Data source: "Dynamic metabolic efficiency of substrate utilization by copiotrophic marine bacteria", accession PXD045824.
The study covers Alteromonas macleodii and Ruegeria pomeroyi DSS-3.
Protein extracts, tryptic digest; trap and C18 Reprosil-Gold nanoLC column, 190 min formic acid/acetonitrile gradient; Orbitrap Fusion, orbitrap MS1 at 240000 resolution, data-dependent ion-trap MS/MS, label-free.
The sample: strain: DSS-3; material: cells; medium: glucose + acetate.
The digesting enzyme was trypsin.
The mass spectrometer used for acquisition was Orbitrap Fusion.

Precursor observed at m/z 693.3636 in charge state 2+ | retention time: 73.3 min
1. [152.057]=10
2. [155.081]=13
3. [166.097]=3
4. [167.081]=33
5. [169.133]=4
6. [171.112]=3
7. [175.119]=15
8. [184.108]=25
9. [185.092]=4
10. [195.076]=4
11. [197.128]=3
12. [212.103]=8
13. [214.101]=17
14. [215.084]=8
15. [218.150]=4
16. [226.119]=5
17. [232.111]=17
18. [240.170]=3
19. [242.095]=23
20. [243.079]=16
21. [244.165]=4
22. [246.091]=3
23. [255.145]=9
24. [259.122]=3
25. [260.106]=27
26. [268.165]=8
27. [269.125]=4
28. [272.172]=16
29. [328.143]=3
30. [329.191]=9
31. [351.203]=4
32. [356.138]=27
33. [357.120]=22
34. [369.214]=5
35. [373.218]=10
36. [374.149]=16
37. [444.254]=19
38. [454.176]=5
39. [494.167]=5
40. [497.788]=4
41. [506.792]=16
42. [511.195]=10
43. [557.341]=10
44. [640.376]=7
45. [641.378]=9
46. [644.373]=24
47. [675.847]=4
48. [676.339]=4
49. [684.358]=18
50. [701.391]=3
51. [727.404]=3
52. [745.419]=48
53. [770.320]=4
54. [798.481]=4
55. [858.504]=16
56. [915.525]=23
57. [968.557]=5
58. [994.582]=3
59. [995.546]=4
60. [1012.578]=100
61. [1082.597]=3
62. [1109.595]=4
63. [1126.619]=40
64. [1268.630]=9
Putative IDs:
  QMNPGLTSIATPR, 99%
Modified residues: none
Monoisotopic mass: 1384.7133 Da
Precursor mass error: -0.5 ppm
Share of listed intensity explained: 77%
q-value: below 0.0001
Protein match: Transcriptional regulator, LacI family (SPOA0336, Q5LKP5)
Precursor neutral mass: 1384.713 Da
Stretches of unproven order: Q1-M2
Labelled peaks:
155.081 PG internal
171.112 GL internal
175.119 y1
184.108 NP-CO internal
212.103 NP internal
232.111 a2
242.095 b2-H2O
243.079 b2-NH3
246.091 MN internal
255.145 y2-NH3
260.106 b2
268.165 PGL internal
269.125 NPG internal
272.172 y2
356.138 b3-H2O
357.120 b3-NH3
369.214 PGLT internal
373.218 y3
374.149 b3
444.254 y4
454.176 b4-NH3
497.788 y10-H2O^2
506.792 y10^2
511.195 b5-NH3
557.341 y5
644.373 y6
684.358 precursor-H2O^2
727.404 y7-H2O
745.419 y7
858.504 y8
915.525 y9
995.546 y10-NH3
1012.578 y10
1109.595 y11-NH3
1126.619 y11